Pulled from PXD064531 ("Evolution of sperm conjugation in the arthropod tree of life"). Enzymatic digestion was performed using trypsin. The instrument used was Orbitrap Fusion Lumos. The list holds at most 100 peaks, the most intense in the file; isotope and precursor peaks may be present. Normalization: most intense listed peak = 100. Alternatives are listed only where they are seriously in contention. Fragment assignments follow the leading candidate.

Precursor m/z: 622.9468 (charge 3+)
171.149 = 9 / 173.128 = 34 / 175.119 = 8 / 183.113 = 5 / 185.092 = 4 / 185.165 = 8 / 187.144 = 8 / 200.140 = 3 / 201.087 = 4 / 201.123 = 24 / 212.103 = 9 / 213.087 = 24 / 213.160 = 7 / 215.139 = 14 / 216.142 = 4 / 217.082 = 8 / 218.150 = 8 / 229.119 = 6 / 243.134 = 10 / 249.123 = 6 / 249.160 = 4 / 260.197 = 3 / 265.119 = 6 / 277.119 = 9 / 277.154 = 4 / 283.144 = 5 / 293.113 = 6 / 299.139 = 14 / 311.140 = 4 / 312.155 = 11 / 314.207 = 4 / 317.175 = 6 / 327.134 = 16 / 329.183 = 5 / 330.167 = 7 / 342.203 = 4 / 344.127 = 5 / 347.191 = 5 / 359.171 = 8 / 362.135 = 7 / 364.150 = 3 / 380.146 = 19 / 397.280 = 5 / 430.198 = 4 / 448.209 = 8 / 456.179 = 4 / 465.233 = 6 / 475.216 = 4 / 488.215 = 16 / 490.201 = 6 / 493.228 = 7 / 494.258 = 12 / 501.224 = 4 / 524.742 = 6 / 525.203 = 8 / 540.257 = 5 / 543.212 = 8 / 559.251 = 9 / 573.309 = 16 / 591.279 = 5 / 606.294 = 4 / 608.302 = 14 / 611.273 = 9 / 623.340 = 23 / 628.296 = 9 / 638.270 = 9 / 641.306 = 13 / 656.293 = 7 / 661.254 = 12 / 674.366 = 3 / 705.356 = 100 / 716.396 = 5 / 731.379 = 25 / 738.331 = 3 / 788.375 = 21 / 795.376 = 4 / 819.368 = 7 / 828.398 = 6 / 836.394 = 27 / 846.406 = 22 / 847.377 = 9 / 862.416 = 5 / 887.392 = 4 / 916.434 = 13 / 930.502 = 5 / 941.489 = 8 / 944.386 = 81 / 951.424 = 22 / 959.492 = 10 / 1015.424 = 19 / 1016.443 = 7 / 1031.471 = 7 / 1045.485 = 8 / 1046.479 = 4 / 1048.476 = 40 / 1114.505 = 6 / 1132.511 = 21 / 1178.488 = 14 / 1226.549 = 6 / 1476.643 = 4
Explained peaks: 705.356 y6 | 1048.476 y9 | 173.128 a2 | 836.394 y7 | 201.123 b2 | 951.424 y8 | 380.146 internal SEY | 488.215 internal PNFE | 608.302 y5 | 494.258 y4 | 312.155 b3-H2O | 628.296 a5 | 559.251 internal PNFEA | 543.212 internal SEYY | 218.150 y2 | 359.171 internal PNF | 656.293 b5 | 362.135 internal SEY-H2O | 493.228 b4 | 330.167 b3 | 465.233 a4 | 490.201 internal YYY | 524.742 y9 2+ | 347.191 y3 | 344.127 internal PDM | 591.279 y5-NH3 | 183.113 b2-H2O | 329.183 y3-H2O | 456.179 internal EYY | 475.216 b4-H2O | 200.140 y2-H2O
Suggested sequence: LSEYYYPDMPNFEAK
Confidence: firm, 99%
Next best: nothing close
Modifications: none; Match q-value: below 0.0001; Neutral mass: 1865.819 Da
Probable second peptide in the scan: TVLVEFYAPWC[+57.0215]GHC[+57.0215]K (3+, m/z 622.96): 314.207 b3 | 501.224 y4 | 661.254 y5 | 944.386 y7 | 1015.424 y8 | 1178.488 y9